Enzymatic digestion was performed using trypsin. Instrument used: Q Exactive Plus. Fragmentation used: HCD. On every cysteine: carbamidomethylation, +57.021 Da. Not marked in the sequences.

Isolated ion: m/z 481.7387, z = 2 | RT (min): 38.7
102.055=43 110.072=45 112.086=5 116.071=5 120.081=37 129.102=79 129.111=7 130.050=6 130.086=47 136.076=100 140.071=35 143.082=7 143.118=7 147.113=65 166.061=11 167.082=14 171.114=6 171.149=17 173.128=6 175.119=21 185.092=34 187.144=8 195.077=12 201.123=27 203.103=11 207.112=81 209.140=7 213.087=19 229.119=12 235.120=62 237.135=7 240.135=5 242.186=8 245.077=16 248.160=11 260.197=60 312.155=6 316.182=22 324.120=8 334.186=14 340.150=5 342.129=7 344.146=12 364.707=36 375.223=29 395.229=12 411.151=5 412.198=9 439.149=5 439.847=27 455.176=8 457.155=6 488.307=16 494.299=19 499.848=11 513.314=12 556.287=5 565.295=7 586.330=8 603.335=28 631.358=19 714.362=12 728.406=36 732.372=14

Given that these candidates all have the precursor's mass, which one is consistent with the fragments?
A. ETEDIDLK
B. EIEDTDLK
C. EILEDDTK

Answer: A, ETEDIDLK. Matched b and y ion counts: 6 for A, 3 for B and 2 for C.

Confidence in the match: high
Fragment annotation: 102.06 [a1], 129.10 [y1-H2O], 130.09 [y1-NH3], 147.11 [y1], 203.10 [a2], 213.09 [b2-H2O], 242.19 [y2-H2O], 260.20 [y2], 342.13 [b3-H2O], 344.15 [internal DID], 375.22 [y3], 457.16 [b4-H2O], 488.31 [y4], 603.34 [y5], 714.36 [y6-H2O], 732.37 [y6]